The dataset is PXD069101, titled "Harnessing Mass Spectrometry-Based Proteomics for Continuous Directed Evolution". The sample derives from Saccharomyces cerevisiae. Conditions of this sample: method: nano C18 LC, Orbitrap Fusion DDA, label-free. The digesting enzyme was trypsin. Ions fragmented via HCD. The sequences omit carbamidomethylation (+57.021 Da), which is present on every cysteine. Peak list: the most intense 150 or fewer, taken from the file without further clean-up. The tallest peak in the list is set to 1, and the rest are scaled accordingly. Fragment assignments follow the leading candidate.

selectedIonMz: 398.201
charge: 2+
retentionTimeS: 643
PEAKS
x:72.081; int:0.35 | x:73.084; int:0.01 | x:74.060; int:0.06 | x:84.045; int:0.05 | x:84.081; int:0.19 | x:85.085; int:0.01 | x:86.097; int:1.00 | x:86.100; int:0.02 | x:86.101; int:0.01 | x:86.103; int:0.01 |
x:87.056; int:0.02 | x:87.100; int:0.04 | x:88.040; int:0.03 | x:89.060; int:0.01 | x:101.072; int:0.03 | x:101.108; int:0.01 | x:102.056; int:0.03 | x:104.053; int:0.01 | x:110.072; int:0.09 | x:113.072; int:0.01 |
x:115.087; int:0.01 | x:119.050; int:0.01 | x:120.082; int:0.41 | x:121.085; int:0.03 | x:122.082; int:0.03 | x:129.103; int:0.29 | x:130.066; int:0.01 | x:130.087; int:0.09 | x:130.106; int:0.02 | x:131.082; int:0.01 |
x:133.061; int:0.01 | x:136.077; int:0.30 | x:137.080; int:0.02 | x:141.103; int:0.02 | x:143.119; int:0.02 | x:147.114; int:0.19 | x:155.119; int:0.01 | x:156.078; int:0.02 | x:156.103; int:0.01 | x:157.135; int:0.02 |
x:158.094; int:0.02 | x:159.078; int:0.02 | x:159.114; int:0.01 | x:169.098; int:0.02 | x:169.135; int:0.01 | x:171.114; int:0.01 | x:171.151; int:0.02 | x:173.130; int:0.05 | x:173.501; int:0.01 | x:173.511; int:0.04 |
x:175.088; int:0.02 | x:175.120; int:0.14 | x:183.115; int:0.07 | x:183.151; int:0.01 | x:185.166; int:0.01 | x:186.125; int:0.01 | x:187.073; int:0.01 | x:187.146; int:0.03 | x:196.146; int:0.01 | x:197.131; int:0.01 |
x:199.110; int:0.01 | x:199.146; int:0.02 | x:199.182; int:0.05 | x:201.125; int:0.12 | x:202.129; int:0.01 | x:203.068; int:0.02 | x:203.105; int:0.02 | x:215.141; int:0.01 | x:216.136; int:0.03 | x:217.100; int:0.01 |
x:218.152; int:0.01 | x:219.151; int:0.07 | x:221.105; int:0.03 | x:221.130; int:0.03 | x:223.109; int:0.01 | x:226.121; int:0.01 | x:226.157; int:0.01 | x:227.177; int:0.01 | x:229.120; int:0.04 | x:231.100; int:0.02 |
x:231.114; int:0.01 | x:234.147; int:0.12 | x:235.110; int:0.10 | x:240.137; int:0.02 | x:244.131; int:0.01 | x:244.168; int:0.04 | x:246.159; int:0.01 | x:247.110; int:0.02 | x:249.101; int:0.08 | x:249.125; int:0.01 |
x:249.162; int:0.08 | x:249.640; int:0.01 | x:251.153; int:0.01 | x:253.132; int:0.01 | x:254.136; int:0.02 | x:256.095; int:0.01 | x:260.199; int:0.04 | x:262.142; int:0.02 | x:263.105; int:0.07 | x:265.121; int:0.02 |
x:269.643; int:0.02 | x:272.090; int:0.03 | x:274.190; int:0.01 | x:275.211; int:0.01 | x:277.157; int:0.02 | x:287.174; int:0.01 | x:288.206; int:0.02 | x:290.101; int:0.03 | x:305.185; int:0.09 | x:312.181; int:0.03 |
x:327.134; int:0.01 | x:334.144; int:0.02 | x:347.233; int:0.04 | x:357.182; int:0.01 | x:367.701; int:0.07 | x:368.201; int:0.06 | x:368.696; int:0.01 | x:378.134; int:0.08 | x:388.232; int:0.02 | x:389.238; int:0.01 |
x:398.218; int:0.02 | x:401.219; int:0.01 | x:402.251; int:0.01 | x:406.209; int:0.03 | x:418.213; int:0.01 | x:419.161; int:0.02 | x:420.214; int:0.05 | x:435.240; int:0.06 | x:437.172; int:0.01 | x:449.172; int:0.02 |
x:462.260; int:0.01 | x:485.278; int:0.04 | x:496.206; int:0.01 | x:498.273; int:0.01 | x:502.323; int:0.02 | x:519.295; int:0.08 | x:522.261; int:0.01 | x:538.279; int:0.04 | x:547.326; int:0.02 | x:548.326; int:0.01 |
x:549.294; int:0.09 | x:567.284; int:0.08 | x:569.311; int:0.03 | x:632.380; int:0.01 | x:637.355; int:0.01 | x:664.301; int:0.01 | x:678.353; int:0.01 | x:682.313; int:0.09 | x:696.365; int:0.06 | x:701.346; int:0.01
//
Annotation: immonium L/I (86.097) | immonium F (120.082) | y(1)-18 (129.103) | immonium K-17 (84.081) | y(1) (147.114) | a(2) (201.125) | y(2) (234.147) | y(6) (682.313) | y(3) (305.185) | y(1)-17 (130.087) | internal-DFD (378.134) | y(5) (567.284) | y(4) (420.214) | b(2) (229.120) | immonium D (88.040) | immonium F M+1 (121.085) | y(2)-18 (216.136) | y(1)-18 M+1 (130.106) | internal-DFDA (449.172) | internal-FDA (334.144) | a(2) M+1 (202.129) | y(6)-18 (664.301) | immonium K-17 M+1 (85.085) | immonium K (101.108) | y(3)-18 (287.174)
Rank 1: LDFDASK
Probability correct: 0.99
Modified residues: none; Molecular formula: C35H54N8O13; Monoisotopic mass: 794.3810 Da; Cleavages seen: 6 of 6; Residues the ladder does not order: none